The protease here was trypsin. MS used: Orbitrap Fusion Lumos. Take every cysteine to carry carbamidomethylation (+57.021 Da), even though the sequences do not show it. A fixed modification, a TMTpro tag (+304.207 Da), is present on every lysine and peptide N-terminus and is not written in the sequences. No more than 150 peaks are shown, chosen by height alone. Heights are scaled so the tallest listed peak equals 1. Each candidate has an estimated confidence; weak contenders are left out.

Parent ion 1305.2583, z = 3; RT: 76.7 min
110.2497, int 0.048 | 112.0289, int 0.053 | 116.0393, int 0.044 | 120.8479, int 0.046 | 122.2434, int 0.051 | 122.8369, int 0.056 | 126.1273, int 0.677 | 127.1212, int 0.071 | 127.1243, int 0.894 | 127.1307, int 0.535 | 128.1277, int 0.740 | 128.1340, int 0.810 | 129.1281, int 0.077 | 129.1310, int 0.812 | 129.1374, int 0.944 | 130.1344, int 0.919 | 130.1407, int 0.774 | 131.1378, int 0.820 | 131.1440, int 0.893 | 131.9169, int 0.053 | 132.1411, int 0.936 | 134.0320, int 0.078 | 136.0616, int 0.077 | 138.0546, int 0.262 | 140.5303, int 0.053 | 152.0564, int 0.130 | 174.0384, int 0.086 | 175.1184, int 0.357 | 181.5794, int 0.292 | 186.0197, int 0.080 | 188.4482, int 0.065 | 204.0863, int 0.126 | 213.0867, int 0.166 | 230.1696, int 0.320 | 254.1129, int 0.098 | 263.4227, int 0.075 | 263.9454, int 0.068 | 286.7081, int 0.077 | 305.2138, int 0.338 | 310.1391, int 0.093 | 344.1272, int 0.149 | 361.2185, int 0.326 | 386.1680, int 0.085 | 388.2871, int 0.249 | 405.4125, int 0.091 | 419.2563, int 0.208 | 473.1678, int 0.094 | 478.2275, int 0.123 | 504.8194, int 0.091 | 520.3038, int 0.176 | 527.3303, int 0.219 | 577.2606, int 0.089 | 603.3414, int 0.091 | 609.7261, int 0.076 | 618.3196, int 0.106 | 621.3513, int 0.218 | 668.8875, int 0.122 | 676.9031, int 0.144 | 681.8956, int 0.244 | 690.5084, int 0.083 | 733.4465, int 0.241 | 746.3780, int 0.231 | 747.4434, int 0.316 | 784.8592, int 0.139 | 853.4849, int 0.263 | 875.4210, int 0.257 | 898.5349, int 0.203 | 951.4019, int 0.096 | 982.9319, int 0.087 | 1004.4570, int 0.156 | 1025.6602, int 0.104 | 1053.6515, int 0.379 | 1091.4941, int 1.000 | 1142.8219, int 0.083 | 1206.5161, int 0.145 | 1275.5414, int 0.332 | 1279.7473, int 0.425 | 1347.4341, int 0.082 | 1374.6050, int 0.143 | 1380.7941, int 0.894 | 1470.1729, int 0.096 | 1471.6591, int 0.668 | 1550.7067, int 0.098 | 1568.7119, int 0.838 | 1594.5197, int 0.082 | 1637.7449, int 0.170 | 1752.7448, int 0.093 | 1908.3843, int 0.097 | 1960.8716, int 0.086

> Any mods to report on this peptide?
Yes, it carries phosphorylation on S14 and phosphorylation on S18.

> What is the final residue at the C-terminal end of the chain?
R, arginine.

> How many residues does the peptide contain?
28 residues in total.

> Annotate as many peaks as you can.
126.13: reporter, 127.12: reporter, 127.12: reporter, 127.13: reporter, 128.13: reporter, 128.13: reporter, 129.13: reporter, 129.13: reporter, 129.14: reporter, 130.13: reporter, 130.14: reporter, 131.14: reporter, 131.14: reporter, 132.14: reporter, 175.12: y1+, 213.09: internal PD, 305.21: whole tag, 344.13: internal PDM, 361.22: y3+, 386.17: internal EQQ, 419.26: b1+, 473.17: internal PDME, 520.30: b2+, 527.33: b4++, 603.34: b3-H2O+, 618.32: y5+, 621.35: b3+, 681.90: b7-H2O++, 746.38: y6+, 747.44: b8++, 784.86: y14-H3PO4++, 853.48: b10++, 875.42: y7+, 1004.46: y8+, 1025.66: a4+, 1053.65: b4+, 1091.49: y9+, 1206.52: y10+, 1275.54: y11-H3PO4+, 1279.75: b6+, 1374.61: y12-H3PO4+, 1380.79: b7+, 1471.66: y13-H3PO4+, 1568.71: y14-H3PO4+

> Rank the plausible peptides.
NTTKPETIPDMEDS(ph)PPVS(ph)DSEEQQESVR (confident, 99%)

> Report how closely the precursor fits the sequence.
Calculated m/z 1305.2576 implies an error of +0.5 ppm.

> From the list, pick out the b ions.
b1, b2, b3, b4, b6, b7, b8 and b10.

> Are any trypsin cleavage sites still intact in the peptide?
No missed cleavages.